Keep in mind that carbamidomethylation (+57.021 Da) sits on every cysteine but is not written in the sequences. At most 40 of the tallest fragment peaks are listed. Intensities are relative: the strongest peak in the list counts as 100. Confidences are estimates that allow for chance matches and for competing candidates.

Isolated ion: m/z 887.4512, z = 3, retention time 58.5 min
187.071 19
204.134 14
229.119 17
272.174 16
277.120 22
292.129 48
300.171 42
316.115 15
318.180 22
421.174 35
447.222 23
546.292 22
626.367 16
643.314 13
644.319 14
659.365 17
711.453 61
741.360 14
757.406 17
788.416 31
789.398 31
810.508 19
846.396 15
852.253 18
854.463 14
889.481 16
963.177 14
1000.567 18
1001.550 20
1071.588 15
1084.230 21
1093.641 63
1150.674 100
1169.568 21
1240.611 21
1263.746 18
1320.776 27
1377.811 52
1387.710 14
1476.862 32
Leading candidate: SGFEPASLKEEVGEEAIVELVENGK
ID confidence: probable
PTMs: none
Share of listed intensity explained: 25%
Precursor neutral mass: 2659.332 Da
Annotated peaks: 204.134 -> y2, 292.129 -> b3, 316.115 -> int GEE, 318.180 -> y3, 421.174 -> b4, 447.222 -> y4, 546.292 -> y5, 659.365 -> y6, 788.416 -> y7, 1000.567 -> y9, 1071.588 -> y10

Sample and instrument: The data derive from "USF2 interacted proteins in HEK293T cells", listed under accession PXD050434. The biological source of the sample is Homo sapiens. Sample details: strain: HEK293T; material: cells; genotype: overexpression of GFP-USF2; treatment: GFP-Trap pull-down (bait GFP-USF2); extract: GFP-Trap eluate. Digestion protease: trypsin. Note that the data were acquired on Orbitrap Exploris 240 with HCD fragmentation.